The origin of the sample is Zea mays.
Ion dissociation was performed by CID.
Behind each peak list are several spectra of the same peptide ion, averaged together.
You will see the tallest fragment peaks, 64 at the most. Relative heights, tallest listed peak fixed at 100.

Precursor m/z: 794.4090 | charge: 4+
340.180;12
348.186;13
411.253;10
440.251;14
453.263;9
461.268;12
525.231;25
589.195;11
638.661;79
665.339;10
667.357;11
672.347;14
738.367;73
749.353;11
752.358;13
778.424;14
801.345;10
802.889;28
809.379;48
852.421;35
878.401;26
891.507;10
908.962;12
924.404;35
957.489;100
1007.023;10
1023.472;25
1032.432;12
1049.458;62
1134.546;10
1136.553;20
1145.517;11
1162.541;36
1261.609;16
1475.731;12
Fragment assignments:
752.358	y6
809.379	y7 +G
924.404	y8 +D
1023.472	y9 +V
1136.553	y10 +L
1475.731	y13 +PEI
738.367	y13++
802.889	y14++ +E
852.421	y15++ +V
908.962	y16++ +I
957.489	y17++ +P
638.661	y17+++
1007.023	y18++ +V
348.186	b3 +YAI
461.268	b4 +I
749.353	b6 +C(+57.02)Q
878.401	b7 +E
1049.458	b9 +NG
1162.541	b10 +L
1261.609	b11 +V
1032.432	b9-NH3
1145.517	b10-NH3
1134.546	a10
340.180	internal-PEI
453.263	internal-PEIL
665.339	internal-PIVEPE
667.357	internal-PEILVD
Putative peptide: YAIIC(+57.02)QENGLVPIVEPEILVDGPHDIDR - 99%
Monoisotopic mass: 3173.6067 Da | Protein match: Fructose-bisphosphate aldolase, cytoplasmic isozyme (P08440) | Organism: Zea mays | Order taken from the database: Y1-I3, C5-Q6, N8-G9, P16-I18, P23-R28